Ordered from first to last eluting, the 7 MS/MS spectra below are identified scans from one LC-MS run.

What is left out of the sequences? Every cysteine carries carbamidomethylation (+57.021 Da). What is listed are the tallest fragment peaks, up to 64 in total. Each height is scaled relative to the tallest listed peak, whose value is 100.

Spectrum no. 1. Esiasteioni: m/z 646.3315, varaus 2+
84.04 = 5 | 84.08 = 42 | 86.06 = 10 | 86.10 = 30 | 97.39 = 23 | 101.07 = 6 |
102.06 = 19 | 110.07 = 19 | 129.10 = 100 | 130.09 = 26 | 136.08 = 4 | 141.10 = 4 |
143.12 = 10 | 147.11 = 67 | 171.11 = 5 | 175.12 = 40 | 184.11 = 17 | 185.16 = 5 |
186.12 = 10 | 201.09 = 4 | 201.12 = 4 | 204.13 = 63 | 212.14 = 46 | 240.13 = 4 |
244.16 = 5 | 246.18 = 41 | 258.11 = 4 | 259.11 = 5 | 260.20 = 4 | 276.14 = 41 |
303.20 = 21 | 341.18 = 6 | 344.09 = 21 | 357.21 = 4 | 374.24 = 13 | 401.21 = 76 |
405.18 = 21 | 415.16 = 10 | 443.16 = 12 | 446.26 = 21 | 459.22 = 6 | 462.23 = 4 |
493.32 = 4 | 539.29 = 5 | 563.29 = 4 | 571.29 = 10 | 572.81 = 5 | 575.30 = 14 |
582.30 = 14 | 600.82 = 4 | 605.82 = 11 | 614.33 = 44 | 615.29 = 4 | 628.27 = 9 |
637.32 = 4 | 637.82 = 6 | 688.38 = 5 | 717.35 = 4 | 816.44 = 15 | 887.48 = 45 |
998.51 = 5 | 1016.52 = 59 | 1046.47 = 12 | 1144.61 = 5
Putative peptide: M(+15.99)KEAQLEAEVK, 99%
Peak labels:
84.04 = 5 (imm E-H2O) | 84.08 = 42 (imm K-NH3) | 86.06 = 10 (n/a) | 86.10 = 30 (imm L/I) | 97.39 = 23 (n/a) | 101.07 = 6 (imm Q) |
102.06 = 19 (imm E) | 110.07 = 19 (n/a) | 129.10 = 100 (y1-H2O) | 130.09 = 26 (y1-NH3) | 136.08 = 4 (n/a) | 141.10 = 4 (n/a) |
143.12 = 10 (n/a) | 147.11 = 67 (y1) | 171.11 = 5 (n/a) | 175.12 = 40 (n/a) | 184.11 = 17 (n/a) | 185.16 = 5 (n/a) |
186.12 = 10 (n/a) | 201.09 = 4 (n/a) | 201.12 = 4 (n/a) | 204.13 = 63 (n/a) | 212.14 = 46 (b2-CH4SO) | 240.13 = 4 (n/a) |
244.16 = 5 (n/a) | 246.18 = 41 (y2) | 258.11 = 4 (n/a) | 259.11 = 5 (b2-NH3) | 260.20 = 4 (n/a) | 276.14 = 41 (b2) |
303.20 = 21 (n/a) | 341.18 = 6 (b3-CH4SO) | 344.09 = 21 (n/a) | 357.21 = 4 (y3-H2O) | 374.24 = 13 (n/a) | 401.21 = 76 (n/a) |
405.18 = 21 (b3) | 415.16 = 10 (n/a) | 443.16 = 12 (n/a) | 446.26 = 21 (y4) | 459.22 = 6 (b8++) | 462.23 = 4 (n/a) |
493.32 = 4 (n/a) | 539.29 = 5 (n/a) | 563.29 = 4 (n/a) | 571.29 = 10 (n/a) | 572.81 = 5 (y10++) | 575.30 = 14 (y5) |
582.30 = 14 (n/a) | 600.82 = 4 (n/a) | 605.82 = 11 (n/a) | 614.33 = 44 (parent-CH4SO++) | 615.29 = 4 (n/a) | 628.27 = 9 (n/a) |
637.32 = 4 (parent-H2O++) | 637.82 = 6 (parent-NH3++) | 688.38 = 5 (y6) | 717.35 = 4 (b6) | 816.44 = 15 (y7) | 887.48 = 45 (y8) |
998.51 = 5 (y9-H2O) | 1016.52 = 59 (y9) | 1046.47 = 12 (b9) | 1144.61 = 5 (y10)

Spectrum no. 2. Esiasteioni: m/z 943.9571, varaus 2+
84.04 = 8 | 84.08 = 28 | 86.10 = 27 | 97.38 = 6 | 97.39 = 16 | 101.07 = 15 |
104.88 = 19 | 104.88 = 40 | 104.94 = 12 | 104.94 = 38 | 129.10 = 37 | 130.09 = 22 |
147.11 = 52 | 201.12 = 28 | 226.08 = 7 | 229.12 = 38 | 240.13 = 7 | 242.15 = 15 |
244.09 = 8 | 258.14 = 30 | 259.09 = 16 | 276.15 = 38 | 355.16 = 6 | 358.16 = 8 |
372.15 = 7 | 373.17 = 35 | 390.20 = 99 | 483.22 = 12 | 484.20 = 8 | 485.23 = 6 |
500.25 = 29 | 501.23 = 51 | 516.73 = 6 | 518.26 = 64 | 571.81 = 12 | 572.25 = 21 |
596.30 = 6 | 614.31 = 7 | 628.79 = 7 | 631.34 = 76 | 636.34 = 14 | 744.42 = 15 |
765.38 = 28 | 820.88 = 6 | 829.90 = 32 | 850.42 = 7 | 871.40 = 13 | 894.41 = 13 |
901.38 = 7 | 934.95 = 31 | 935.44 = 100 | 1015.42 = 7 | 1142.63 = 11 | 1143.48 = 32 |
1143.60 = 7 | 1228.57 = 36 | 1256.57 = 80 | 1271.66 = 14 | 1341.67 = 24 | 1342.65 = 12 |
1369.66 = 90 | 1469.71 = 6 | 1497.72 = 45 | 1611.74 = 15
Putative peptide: VEEEEERNQILQNEK, 99%
Peak labels:
84.04 = 8 (imm E-H2O) | 84.08 = 28 (imm K-NH3) | 86.10 = 27 (imm L/I) | 97.38 = 6 (n/a) | 97.39 = 16 (n/a) | 101.07 = 15 (imm Q) |
104.88 = 19 (n/a) | 104.88 = 40 (n/a) | 104.94 = 12 (n/a) | 104.94 = 38 (n/a) | 129.10 = 37 (y1-H2O) | 130.09 = 22 (y1-NH3) |
147.11 = 52 (y1) | 201.12 = 28 (a2) | 226.08 = 7 (NE-H2O internal) | 229.12 = 38 (b2) | 240.13 = 7 (n/a) | 242.15 = 15 (QI internal) |
244.09 = 8 (NE internal) | 258.14 = 30 (y2-H2O) | 259.09 = 16 (EE internal) | 276.15 = 38 (y2) | 355.16 = 6 (n/a) | 358.16 = 8 (b3) |
372.15 = 7 (QNE internal) | 373.17 = 35 (y3-NH3) | 390.20 = 99 (y3) | 483.22 = 12 (n/a) | 484.20 = 8 (n/a) | 485.23 = 6 (LQNE internal) |
500.25 = 29 (y4-H2O) | 501.23 = 51 (y4-NH3) | 516.73 = 6 (n/a) | 518.26 = 64 (y4) | 571.81 = 12 (y9++) | 572.25 = 21 (b9++) |
596.30 = 6 (n/a) | 614.31 = 7 (y5-NH3) | 628.79 = 7 (b10++) | 631.34 = 76 (y5) | 636.34 = 14 (y10++) | 744.42 = 15 (y6) |
765.38 = 28 (y12++) | 820.88 = 6 (n/a) | 829.90 = 32 (y13++) | 850.42 = 7 (n/a) | 871.40 = 13 (n/a) | 894.41 = 13 (y14++) |
901.38 = 7 (b7) | 934.95 = 31 (parent-H2O++) | 935.44 = 100 (parent-NH3++) | 1015.42 = 7 (b8) | 1142.63 = 11 (y9) | 1143.48 = 32 (b9) |
1143.60 = 7 (n/a) | 1228.57 = 36 (a10) | 1256.57 = 80 (b10) | 1271.66 = 14 (y10) | 1341.67 = 24 (n/a) | 1342.65 = 12 (n/a) |
1369.66 = 90 (b11) | 1469.71 = 6 (n/a) | 1497.72 = 45 (b12) | 1611.74 = 15 (b13)

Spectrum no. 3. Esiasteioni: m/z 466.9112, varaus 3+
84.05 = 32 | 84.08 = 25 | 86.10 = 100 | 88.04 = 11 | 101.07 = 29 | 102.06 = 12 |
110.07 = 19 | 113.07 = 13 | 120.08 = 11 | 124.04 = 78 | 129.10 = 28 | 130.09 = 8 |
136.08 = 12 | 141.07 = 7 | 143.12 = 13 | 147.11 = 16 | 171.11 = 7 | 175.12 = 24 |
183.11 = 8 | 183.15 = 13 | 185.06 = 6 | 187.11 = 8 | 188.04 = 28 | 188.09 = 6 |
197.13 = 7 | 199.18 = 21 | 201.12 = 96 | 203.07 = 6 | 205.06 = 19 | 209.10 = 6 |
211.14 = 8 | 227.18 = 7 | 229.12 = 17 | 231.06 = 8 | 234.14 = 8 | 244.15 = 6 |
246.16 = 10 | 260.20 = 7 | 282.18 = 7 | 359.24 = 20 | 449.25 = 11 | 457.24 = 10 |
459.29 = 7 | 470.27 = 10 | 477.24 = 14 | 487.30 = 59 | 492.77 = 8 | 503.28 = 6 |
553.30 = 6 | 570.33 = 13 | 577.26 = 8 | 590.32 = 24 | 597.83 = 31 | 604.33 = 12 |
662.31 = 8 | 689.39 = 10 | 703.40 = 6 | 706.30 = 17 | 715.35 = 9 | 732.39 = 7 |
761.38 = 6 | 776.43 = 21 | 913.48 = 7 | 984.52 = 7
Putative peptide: GM(+15.99)PLAHSVLSSGAR, 99%
Peak labels:
84.05 = 32 (n/a) | 84.08 = 25 (n/a) | 86.10 = 100 (imm L/I) | 88.04 = 11 (n/a) | 101.07 = 29 (n/a) | 102.06 = 12 (n/a) |
110.07 = 19 (imm H) | 113.07 = 13 (n/a) | 120.08 = 11 (n/a) | 124.04 = 78 (n/a) | 129.10 = 28 (n/a) | 130.09 = 8 (n/a) |
136.08 = 12 (n/a) | 141.07 = 7 (b2-CH4SO) | 143.12 = 13 (n/a) | 147.11 = 16 (n/a) | 171.11 = 7 (n/a) | 175.12 = 24 (y1) |
183.11 = 8 (n/a) | 183.15 = 13 (n/a) | 185.06 = 6 (n/a) | 187.11 = 8 (n/a) | 188.04 = 28 (n/a) | 188.09 = 6 (n/a) |
197.13 = 7 (n/a) | 199.18 = 21 (n/a) | 201.12 = 96 (n/a) | 203.07 = 6 (n/a) | 205.06 = 19 (b2) | 209.10 = 6 (n/a) |
211.14 = 8 (n/a) | 227.18 = 7 (n/a) | 229.12 = 17 (n/a) | 231.06 = 8 (n/a) | 234.14 = 8 (n/a) | 244.15 = 6 (n/a) |
246.16 = 10 (y2) | 260.20 = 7 (n/a) | 282.18 = 7 (PLA internal) | 359.24 = 20 (n/a) | 449.25 = 11 (n/a) | 457.24 = 10 (n/a) |
459.29 = 7 (n/a) | 470.27 = 10 (n/a) | 477.24 = 14 (y5) | 487.30 = 59 (n/a) | 492.77 = 8 (y10++) | 503.28 = 6 (n/a) |
553.30 = 6 (n/a) | 570.33 = 13 (n/a) | 577.26 = 8 (n/a) | 590.32 = 24 (y6) | 597.83 = 31 (y12++) | 604.33 = 12 (n/a) |
662.31 = 8 (n/a) | 689.39 = 10 (y7) | 703.40 = 6 (n/a) | 706.30 = 17 (n/a) | 715.35 = 9 (n/a) | 732.39 = 7 (n/a) |
761.38 = 6 (n/a) | 776.43 = 21 (y8) | 913.48 = 7 (y9) | 984.52 = 7 (y10)

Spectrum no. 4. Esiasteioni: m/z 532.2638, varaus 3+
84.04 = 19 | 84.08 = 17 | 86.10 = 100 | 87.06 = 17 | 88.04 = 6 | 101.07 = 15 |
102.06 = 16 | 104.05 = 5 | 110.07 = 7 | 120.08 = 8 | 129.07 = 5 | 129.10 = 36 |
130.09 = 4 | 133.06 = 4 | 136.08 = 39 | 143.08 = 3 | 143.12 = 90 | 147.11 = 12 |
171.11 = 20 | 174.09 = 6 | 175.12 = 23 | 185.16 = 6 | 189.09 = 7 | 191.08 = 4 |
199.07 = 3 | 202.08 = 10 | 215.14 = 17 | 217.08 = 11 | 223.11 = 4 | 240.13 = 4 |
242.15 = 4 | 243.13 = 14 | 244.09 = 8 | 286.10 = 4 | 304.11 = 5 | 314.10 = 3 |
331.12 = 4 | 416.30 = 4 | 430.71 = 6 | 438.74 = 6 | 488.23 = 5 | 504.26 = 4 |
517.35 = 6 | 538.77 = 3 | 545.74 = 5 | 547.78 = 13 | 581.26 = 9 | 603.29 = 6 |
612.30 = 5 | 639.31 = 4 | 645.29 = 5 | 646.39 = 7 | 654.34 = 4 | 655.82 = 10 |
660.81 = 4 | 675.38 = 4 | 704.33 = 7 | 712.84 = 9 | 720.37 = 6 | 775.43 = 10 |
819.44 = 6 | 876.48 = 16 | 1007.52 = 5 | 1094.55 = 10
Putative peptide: GLNSESMTEETLKR, 99%
Peak labels:
84.04 = 19 (imm E-H2O) | 84.08 = 17 (imm K-NH3) | 86.10 = 100 (imm L/I) | 87.06 = 17 (imm N) | 88.04 = 6 (n/a) | 101.07 = 15 (n/a) |
102.06 = 16 (imm E) | 104.05 = 5 (imm M) | 110.07 = 7 (n/a) | 120.08 = 8 (n/a) | 129.07 = 5 (n/a) | 129.10 = 36 (n/a) |
130.09 = 4 (n/a) | 133.06 = 4 (n/a) | 136.08 = 39 (n/a) | 143.08 = 3 (n/a) | 143.12 = 90 (a2) | 147.11 = 12 (n/a) |
171.11 = 20 (b2) | 174.09 = 6 (NS-CO internal) | 175.12 = 23 (y1) | 185.16 = 6 (n/a) | 189.09 = 7 (SE-CO internal) | 191.08 = 4 (n/a) |
199.07 = 3 (SE-H2O internal) | 202.08 = 10 (NS internal) | 215.14 = 17 (TL internal) | 217.08 = 11 (SE internal) | 223.11 = 4 (n/a) | 240.13 = 4 (n/a) |
242.15 = 4 (n/a) | 243.13 = 14 (n/a) | 244.09 = 8 (n/a) | 286.10 = 4 (SES-H2O internal) | 304.11 = 5 (SES internal) | 314.10 = 3 (n/a) |
331.12 = 4 (NSE internal) | 416.30 = 4 (y3) | 430.71 = 6 (n/a) | 438.74 = 6 (y7++) | 488.23 = 5 (n/a) | 504.26 = 4 (y8++) |
517.35 = 6 (y4) | 538.77 = 3 (y9-H2O++) | 545.74 = 5 (n/a) | 547.78 = 13 (y9++) | 581.26 = 9 (n/a) | 603.29 = 6 (y10-H2O++) |
612.30 = 5 (y10++) | 639.31 = 4 (n/a) | 645.29 = 5 (n/a) | 646.39 = 7 (y5) | 654.34 = 4 (n/a) | 655.82 = 10 (y11++) |
660.81 = 4 (n/a) | 675.38 = 4 (n/a) | 704.33 = 7 (y12-NH3++) | 712.84 = 9 (y12++) | 720.37 = 6 (n/a) | 775.43 = 10 (y6) |
819.44 = 6 (n/a) | 876.48 = 16 (y7) | 1007.52 = 5 (y8) | 1094.55 = 10 (y9)

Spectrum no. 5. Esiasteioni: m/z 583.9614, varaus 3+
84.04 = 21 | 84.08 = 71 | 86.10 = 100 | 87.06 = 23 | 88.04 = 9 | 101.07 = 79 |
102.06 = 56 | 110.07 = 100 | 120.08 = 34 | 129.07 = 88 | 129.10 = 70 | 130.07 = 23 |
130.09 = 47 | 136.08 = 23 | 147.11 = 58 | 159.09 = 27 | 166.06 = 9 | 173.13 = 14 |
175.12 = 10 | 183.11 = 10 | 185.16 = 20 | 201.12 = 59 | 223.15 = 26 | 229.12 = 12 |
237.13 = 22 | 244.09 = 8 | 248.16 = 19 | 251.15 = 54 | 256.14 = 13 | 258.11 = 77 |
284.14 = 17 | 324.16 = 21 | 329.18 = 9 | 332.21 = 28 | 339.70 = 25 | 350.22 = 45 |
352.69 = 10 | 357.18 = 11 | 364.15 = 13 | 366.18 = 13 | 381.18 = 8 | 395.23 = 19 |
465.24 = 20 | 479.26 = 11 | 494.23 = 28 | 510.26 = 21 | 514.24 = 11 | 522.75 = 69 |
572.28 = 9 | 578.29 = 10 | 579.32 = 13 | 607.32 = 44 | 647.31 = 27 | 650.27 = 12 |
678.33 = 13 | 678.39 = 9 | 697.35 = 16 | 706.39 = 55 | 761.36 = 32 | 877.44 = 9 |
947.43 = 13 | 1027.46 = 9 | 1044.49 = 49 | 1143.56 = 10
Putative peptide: GAEVHLVPWNHDFTK, 99%
Peak labels:
84.04 = 21 (imm E-H2O) | 84.08 = 71 (imm K-NH3) | 86.10 = 100 (imm L/I) | 87.06 = 23 (imm N) | 88.04 = 9 (imm D) | 101.07 = 79 (a2) |
102.06 = 56 (imm E) | 110.07 = 100 (imm H) | 120.08 = 34 (imm F) | 129.07 = 88 (b2) | 129.10 = 70 (y1-H2O) | 130.07 = 23 (n/a) |
130.09 = 47 (y1-NH3) | 136.08 = 23 (n/a) | 147.11 = 58 (y1) | 159.09 = 27 (imm W) | 166.06 = 9 (n/a) | 173.13 = 14 (n/a) |
175.12 = 10 (n/a) | 183.11 = 10 (n/a) | 185.16 = 20 (n/a) | 201.12 = 59 (EV-CO internal) | 223.15 = 26 (HL-CO internal) | 229.12 = 12 (EV internal) |
237.13 = 22 (VH internal) | 244.09 = 8 (n/a) | 248.16 = 19 (y2) | 251.15 = 54 (HL internal) | 256.14 = 13 (PW-CO internal) | 258.11 = 77 (b3) |
284.14 = 17 (PW internal) | 324.16 = 21 (y5++) | 329.18 = 9 (a4) | 332.21 = 28 (n/a) | 339.70 = 25 (n/a) | 350.22 = 45 (VHL internal) |
352.69 = 10 (n/a) | 357.18 = 11 (b4) | 364.15 = 13 (n/a) | 366.18 = 13 (EVH internal) | 381.18 = 8 (y6++) | 395.23 = 19 (y3) |
465.24 = 20 (n/a) | 479.26 = 11 (EVHL internal) | 494.23 = 28 (b5) | 510.26 = 21 (y4) | 514.24 = 11 (y8-NH3++) | 522.75 = 69 (y8++) |
572.28 = 9 (y9++) | 578.29 = 10 (parent-NH3+++) | 579.32 = 13 (a6) | 607.32 = 44 (b6) | 647.31 = 27 (y5) | 650.27 = 12 (PWNHD internal) |
678.33 = 13 (b12++) | 678.39 = 9 (a7) | 697.35 = 16 (y11++) | 706.39 = 55 (b7) | 761.36 = 32 (y6) | 877.44 = 9 (n/a) |
947.43 = 13 (y7) | 1027.46 = 9 (y8-NH3) | 1044.49 = 49 (y8) | 1143.56 = 10 (y9)

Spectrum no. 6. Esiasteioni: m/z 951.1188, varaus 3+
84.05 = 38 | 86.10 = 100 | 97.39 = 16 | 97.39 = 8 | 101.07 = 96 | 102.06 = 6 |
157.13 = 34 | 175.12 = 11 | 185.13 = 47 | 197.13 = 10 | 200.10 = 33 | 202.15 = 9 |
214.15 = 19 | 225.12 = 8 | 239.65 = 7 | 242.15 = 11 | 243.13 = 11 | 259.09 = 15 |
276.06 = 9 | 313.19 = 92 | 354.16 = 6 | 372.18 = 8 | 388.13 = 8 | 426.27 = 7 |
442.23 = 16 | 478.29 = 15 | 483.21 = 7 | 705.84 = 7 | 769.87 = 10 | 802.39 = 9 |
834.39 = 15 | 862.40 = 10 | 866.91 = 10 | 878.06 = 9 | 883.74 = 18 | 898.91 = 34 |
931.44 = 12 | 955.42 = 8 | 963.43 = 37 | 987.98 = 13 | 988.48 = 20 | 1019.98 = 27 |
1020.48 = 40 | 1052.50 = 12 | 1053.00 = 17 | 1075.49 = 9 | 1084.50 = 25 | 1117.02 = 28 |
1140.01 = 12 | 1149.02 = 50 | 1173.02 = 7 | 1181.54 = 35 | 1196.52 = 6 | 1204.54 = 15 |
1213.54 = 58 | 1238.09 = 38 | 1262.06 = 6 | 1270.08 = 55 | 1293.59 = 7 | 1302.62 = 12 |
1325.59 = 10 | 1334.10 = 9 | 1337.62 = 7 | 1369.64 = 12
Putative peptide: IAQLEEELEEEQSNM(+15.99)ELLNDRFR, 99%
Peak labels:
84.05 = 38 (imm E-H2O) | 86.10 = 100 (imm L/I) | 97.39 = 16 (n/a) | 97.39 = 8 (n/a) | 101.07 = 96 (imm Q) | 102.06 = 6 (imm E) |
157.13 = 34 (a2) | 175.12 = 11 (y1) | 185.13 = 47 (b2) | 197.13 = 10 (n/a) | 200.10 = 33 (AQ internal) | 202.15 = 9 (n/a) |
214.15 = 19 (QL-CO internal) | 225.12 = 8 (LE-H2O internal) | 239.65 = 7 (y3++) | 242.15 = 11 (QL internal) | 243.13 = 11 (LE internal) | 259.09 = 15 (EE internal) |
276.06 = 9 (n/a) | 313.19 = 92 (b3) | 354.16 = 6 (LEE-H2O internal) | 372.18 = 8 (LEE internal) | 388.13 = 8 (EEE internal) | 426.27 = 7 (b4) |
442.23 = 16 (AQLE internal) | 478.29 = 15 (y3) | 483.21 = 7 (n/a) | 705.84 = 7 (y11++) | 769.87 = 10 (y12++) | 802.39 = 9 (y13-CH4SO++) |
834.39 = 15 (y13++) | 862.40 = 10 (n/a) | 866.91 = 10 (y14-CH4SO++) | 878.06 = 9 (n/a) | 883.74 = 18 (n/a) | 898.91 = 34 (y14++) |
931.44 = 12 (y15-CH4SO++) | 955.42 = 8 (n/a) | 963.43 = 37 (y15++) | 987.98 = 13 (y16-CH4SO++) | 988.48 = 20 (y16-CH4SO++ M+1) | 1019.98 = 27 (y16++) |
1020.48 = 40 (y16++ M+1) | 1052.50 = 12 (y17-CH4SO++) | 1053.00 = 17 (y17-CH4SO++ M+1) | 1075.49 = 9 (y17-H2O++) | 1084.50 = 25 (y17++) | 1117.02 = 28 (y18-CH4SO++) |
1140.01 = 12 (y18-H2O++) | 1149.02 = 50 (y18++) | 1173.02 = 7 (n/a) | 1181.54 = 35 (y19-CH4SO++) | 1196.52 = 6 (n/a) | 1204.54 = 15 (y19-H2O++) |
1213.54 = 58 (y19++) | 1238.09 = 38 (y20-CH4SO++) | 1262.06 = 6 (n/a) | 1270.08 = 55 (y20++) | 1293.59 = 7 (n/a) | 1302.62 = 12 (n/a) |
1325.59 = 10 (y21-NH3++) | 1334.10 = 9 (y21++) | 1337.62 = 7 (n/a) | 1369.64 = 12 (y22++)

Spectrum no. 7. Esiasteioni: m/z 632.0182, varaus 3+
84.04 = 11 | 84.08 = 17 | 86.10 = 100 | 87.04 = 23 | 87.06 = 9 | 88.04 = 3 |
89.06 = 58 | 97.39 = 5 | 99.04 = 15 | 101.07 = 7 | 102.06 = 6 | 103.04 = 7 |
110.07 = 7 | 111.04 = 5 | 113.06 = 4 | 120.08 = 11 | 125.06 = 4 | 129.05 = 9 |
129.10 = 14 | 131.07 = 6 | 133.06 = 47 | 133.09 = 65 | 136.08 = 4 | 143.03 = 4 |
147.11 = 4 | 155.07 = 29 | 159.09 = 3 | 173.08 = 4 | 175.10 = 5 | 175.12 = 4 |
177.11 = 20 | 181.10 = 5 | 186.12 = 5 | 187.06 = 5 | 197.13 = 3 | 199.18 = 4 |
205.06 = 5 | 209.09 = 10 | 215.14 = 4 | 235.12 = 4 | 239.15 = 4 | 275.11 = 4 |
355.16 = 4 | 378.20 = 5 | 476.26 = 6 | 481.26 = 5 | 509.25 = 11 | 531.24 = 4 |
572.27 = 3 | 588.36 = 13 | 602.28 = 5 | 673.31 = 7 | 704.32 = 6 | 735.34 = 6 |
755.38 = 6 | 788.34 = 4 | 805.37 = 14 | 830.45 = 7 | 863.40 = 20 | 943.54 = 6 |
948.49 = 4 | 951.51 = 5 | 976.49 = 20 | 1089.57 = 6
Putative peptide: (-17.03)-QPPPLKWLPVGPHIM(+15.99)GK, 90%
Peak labels:
84.04 = 11 (a1) | 84.08 = 17 (imm K-NH3) | 86.10 = 100 (imm L/I) | 87.04 = 23 (n/a) | 87.06 = 9 (n/a) | 88.04 = 3 (n/a) |
89.06 = 58 (n/a) | 97.39 = 5 (n/a) | 99.04 = 15 (n/a) | 101.07 = 7 (imm Q) | 102.06 = 6 (n/a) | 103.04 = 7 (n/a) |
110.07 = 7 (imm H) | 111.04 = 5 (n/a) | 113.06 = 4 (n/a) | 120.08 = 11 (n/a) | 125.06 = 4 (n/a) | 129.05 = 9 (n/a) |
129.10 = 14 (y1-H2O) | 131.07 = 6 (n/a) | 133.06 = 47 (n/a) | 133.09 = 65 (n/a) | 136.08 = 4 (n/a) | 143.03 = 4 (n/a) |
147.11 = 4 (y1) | 155.07 = 29 (n/a) | 159.09 = 3 (imm W) | 173.08 = 4 (n/a) | 175.10 = 5 (n/a) | 175.12 = 4 (n/a) |
177.11 = 20 (n/a) | 181.10 = 5 (a2) | 186.12 = 5 (y2-H2O) | 187.06 = 5 (n/a) | 197.13 = 3 (n/a) | 199.18 = 4 (n/a) |
205.06 = 5 (n/a) | 209.09 = 10 (b2) | 215.14 = 4 (n/a) | 235.12 = 4 (n/a) | 239.15 = 4 (n/a) | 275.11 = 4 (n/a) |
355.16 = 4 (n/a) | 378.20 = 5 (y7++) | 476.26 = 6 (y9++) | 481.26 = 5 (n/a) | 509.25 = 11 (n/a) | 531.24 = 4 (n/a) |
572.27 = 3 (n/a) | 588.36 = 13 (n/a) | 602.28 = 5 (n/a) | 673.31 = 7 (n/a) | 704.32 = 6 (n/a) | 735.34 = 6 (n/a) |
755.38 = 6 (y7) | 788.34 = 4 (n/a) | 805.37 = 14 (n/a) | 830.45 = 7 (b7) | 863.40 = 20 (n/a) | 943.54 = 6 (b8) |
948.49 = 4 (n/a) | 951.51 = 5 (y9) | 976.49 = 20 (n/a) | 1089.57 = 6 (n/a)

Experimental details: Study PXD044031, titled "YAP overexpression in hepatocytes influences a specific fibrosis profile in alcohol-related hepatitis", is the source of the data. The analysed material came from Homo sapiens. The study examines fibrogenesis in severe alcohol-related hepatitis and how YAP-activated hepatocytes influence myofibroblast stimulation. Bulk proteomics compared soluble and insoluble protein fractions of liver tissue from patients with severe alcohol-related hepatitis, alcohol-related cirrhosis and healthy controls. The sample: material: liver tissue; extract: insoluble fraction (RIPA pellet re-extraction). The protease here was trypsin. Mass spectrometer Q Exactive Plus, fragmentation HCD.